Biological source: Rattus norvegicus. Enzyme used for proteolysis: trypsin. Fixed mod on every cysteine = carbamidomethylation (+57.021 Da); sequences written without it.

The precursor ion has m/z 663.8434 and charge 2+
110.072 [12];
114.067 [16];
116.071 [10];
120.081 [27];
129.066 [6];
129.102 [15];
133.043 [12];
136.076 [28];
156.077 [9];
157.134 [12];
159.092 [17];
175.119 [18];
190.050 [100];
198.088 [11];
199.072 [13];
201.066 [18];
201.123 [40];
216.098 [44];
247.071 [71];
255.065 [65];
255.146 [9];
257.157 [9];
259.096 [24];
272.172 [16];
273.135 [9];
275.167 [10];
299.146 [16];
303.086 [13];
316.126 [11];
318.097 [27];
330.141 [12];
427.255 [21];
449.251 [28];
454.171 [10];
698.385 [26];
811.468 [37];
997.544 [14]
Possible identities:
* TNNWLDRPPTL: 0.99
Modified residues: none
Chemical formula: C59H91N17O18
Calculated monoisotopic mass: 1325.6728 Da
Share of listed intensity explained: 23%
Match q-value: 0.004
From protein: Aminopeptidase N (Anpep, P15684)
Neutral mass: 1325.672 Da
Residues the ladder does not order: T1-N2, D6-R7, P8-L11
Fragment annotation:
427.26	y4
698.39	y6
811.47	y7
997.54	y8
216.10	b2
330.14	b3
198.09	b2-H2O
199.07	b2-NH3
159.09	immonium W